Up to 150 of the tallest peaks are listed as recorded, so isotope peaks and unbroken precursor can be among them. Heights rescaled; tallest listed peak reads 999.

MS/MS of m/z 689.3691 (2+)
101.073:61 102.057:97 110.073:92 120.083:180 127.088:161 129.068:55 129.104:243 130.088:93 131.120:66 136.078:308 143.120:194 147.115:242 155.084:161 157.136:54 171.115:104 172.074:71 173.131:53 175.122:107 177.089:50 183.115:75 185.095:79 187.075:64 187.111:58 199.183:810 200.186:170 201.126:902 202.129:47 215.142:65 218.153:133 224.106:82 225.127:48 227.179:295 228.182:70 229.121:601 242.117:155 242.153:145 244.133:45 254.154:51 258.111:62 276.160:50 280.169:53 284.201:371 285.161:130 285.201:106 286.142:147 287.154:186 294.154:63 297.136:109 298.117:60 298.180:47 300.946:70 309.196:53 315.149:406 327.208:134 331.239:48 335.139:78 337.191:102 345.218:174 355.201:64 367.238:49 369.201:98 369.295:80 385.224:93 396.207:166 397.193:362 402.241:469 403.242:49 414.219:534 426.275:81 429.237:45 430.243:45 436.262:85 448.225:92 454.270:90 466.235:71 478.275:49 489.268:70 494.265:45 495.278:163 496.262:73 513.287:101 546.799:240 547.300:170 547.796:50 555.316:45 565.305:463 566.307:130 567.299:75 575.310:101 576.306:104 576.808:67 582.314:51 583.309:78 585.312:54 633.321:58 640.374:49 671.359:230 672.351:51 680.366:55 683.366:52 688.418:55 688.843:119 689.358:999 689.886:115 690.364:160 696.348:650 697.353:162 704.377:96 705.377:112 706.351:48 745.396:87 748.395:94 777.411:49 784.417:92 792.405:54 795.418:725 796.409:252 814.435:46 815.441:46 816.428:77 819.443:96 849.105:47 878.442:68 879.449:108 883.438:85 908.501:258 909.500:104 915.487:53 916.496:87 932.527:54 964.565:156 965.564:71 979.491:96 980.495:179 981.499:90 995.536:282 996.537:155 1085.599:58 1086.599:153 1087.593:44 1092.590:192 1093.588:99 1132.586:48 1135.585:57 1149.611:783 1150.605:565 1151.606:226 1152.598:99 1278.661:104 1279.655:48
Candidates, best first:
  VEGPSLVMYGPTK 99%
Molecular formula: C62H100N14O19S
Calculated mass: 1376.7010 Da
Error: +16.4 ppm
Explained intensity: 45%
Backbone bonds with an ion: 11 of 12
Protein's organism: Carnobacterium maltaromaticum
Residues whose order the peaks leave open: P11-T12
Peak annotations: 102.057 -> immonium E, 127.088 -> int(GP-CO), 129.104 -> y(1)-H2O, 130.088 -> y(1)-NH3, 136.078 -> immonium Y, 147.115 -> y(1), 155.084 -> int(GP), 185.095 -> int(PS), 187.075 -> int(EG), 201.126 -> a(2), 202.129 -> a(2) isotope, 224.106 -> int(GPS-H2O), 229.121 -> b(2), 242.117 -> int(GPS), 280.169 -> int(PSL-H2O), 286.142 -> b(3), 298.180 -> int(PSL), 327.208 -> y(3)-H2O, 345.218 -> y(3), 355.201 -> int(GPSL), 402.241 -> y(4), 403.242 -> y(4) isotope, 489.268 -> y(9)-H2O++, 546.799 -> y(10)++, 547.300 -> y(10)++ isotope, 565.305 -> y(5), 566.307 -> y(5) isotope, 575.310 -> y(11)++, 680.366 -> precursor-H2O++, 696.348 -> y(6), 697.353 -> y(6) isotope, 777.411 -> y(7)-H2O, 795.418 -> y(7), 908.501 -> y(8), 909.500 -> y(8) isotope, 995.536 -> y(9), 996.537 -> y(9) isotope, 1092.590 -> y(10), 1093.588 -> y(10) isotope, 1132.586 -> y(11)-NH3, 1149.611 -> y(11), 1150.605 -> y(11) isotope, 1151.606 -> y(11) 2nd isotope, 1278.661 -> y(12), 1279.655 -> y(12) isotope

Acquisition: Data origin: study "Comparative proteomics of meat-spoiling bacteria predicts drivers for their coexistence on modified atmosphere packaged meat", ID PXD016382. Conditions of this sample: material: bacterial cells; medium: meat simulation medium; time: exponential growth phase. Cleaved with trypsin. Mass spectrometer: Q Exactive HF-X. Fragmentation method: HCD.